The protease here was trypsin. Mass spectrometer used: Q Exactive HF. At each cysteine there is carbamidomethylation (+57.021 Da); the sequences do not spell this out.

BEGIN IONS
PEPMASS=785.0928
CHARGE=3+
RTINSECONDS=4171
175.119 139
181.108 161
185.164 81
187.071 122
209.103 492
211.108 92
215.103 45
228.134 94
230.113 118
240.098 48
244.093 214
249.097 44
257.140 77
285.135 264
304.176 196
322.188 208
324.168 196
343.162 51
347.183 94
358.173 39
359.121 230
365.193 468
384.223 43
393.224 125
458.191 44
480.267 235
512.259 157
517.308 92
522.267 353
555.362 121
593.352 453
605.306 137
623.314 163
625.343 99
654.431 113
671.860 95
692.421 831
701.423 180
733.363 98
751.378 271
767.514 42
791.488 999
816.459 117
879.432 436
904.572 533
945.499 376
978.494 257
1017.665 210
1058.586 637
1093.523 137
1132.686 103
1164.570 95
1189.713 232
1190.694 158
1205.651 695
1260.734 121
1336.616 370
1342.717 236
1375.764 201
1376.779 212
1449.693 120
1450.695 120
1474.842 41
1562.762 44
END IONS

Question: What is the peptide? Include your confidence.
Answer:
1. HAIAETQQVDAGDLLVVIRPAH (very strong)

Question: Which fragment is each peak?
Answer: a2+ (181.108), internal DA (187.071), b2+ (209.103), internal VD (215.103), internal QV (228.134), internal TQ (230.113), internal DAG (244.093), b3-H2O+ (304.176), b3+ (322.188), y3+ (324.168), internal QVD (343.162), internal TQQ (358.173), internal DAGD (359.121), b4+ (393.224), y4+ (480.267), b5+ (522.267), y5+ (593.352), b6-H2O+ (605.306), b6+ (623.314), y6+ (692.421), b7-H2O+ (733.363), b7+ (751.378), y7+ (791.488), b8+ (879.432), y8+ (904.572), b9+ (978.494), y9+ (1017.665), b10+ (1093.523), y10+ (1132.686), b11+ (1164.570), y11+ (1189.713), y12+ (1260.734), b13+ (1336.616), y13+ (1375.764), y13+ isotope (1376.779), b14+ (1449.693), b14+ isotope (1450.695), y14+ (1474.842), b15+ (1562.762)

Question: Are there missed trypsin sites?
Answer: No, none.

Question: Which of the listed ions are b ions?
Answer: b2, b3, b4, b5, b6, b7, b8, b9, b10, b11, b13, b14 and b15.

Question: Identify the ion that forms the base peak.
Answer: m/z 791.488 is identified as y7+, representing the last 7 residues (VVIRPAH), charge 1+.

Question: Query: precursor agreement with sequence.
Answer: Computed m/z 785.0923, giving +0.7 ppm error.